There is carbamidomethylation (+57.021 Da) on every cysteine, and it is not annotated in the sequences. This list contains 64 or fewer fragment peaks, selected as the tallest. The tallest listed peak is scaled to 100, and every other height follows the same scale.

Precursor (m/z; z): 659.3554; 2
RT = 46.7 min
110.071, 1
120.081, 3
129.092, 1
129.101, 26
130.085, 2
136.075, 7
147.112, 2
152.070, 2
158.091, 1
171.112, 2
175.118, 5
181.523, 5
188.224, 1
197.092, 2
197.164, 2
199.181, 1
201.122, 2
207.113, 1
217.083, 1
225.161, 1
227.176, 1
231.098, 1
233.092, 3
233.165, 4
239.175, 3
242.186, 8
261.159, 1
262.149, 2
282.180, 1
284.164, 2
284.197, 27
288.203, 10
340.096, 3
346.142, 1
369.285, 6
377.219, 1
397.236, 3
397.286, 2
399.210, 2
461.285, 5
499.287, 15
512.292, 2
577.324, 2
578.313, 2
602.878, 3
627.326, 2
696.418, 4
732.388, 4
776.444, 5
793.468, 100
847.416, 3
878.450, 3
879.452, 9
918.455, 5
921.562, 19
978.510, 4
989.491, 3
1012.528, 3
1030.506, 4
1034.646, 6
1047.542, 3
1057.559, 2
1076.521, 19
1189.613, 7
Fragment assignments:
m/z 158.091: y1-17
m/z 175.118: y1
m/z 225.161: b2-17
m/z 242.186: b2
m/z 288.203: y2
m/z 732.388: y6
m/z 847.416: y7
m/z 918.455: y8
m/z 989.491: y9
m/z 1030.506: b10
m/z 1076.521: y10
m/z 1189.613: y11
Ranked matches:
  KLSAADSLEDLR - 99%
Modified residues: none; Molecular formula: C55H96N16O21; Precursor error: +2.0 ppm; Matched intensity: 18%; Protein's organism: Toxoplasma gondii; Residues the ladder does not order: S7-D10
Further peaks fit a co-eluting peptide: LGLLKPALIHSR, charge 2, m/z 659.42; its peaks: b2 171.112, y2 262.149, b3 284.197, y3 399.210, y4 512.292, y6 696.418, y7 793.468, y8 921.562, y9 1034.646

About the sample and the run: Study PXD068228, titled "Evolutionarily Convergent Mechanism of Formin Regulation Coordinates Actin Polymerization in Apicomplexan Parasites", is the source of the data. The sample originates from Toxoplasma gondii ME49. Recorded for this sample: strain: ME49; extract: in-gel tryptic digest. The digesting enzyme was trypsin. The experiment used Orbitrap Eclipse as its mass spectrometer.